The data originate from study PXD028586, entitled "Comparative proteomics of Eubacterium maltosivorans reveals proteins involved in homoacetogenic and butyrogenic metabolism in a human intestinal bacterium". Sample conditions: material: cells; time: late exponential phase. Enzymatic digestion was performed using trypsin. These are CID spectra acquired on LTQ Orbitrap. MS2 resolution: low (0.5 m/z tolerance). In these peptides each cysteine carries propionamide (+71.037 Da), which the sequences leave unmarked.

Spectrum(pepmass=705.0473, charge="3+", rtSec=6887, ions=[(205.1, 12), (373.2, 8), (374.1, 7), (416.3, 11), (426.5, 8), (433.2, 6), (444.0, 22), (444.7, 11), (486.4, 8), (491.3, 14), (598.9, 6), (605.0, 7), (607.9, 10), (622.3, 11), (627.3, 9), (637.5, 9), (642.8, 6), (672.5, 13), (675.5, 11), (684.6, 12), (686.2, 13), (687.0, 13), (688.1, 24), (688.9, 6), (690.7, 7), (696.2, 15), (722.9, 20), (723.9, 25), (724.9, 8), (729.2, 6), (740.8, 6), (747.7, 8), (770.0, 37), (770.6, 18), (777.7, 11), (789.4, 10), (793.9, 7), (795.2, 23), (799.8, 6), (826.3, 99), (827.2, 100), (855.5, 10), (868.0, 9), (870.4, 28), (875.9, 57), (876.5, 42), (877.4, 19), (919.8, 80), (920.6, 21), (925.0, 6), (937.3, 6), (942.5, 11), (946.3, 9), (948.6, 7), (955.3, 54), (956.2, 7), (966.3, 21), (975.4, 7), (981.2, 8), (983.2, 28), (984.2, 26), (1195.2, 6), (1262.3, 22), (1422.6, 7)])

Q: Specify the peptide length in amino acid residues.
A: A total of 20 residues.

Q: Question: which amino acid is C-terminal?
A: Lysine [K].

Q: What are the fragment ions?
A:
m/z 491.3: y4
m/z 675.5: y6
m/z 948.6: y9
m/z 770.0: y14++
m/z 826.3: y15++
m/z 875.9: y16++
m/z 919.8: y17++
m/z 955.3: y18++
m/z 205.1: b2

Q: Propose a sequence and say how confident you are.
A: FGASVISDFIKESGIADKTK
Certainty: very high, 99%
Could also be: n/a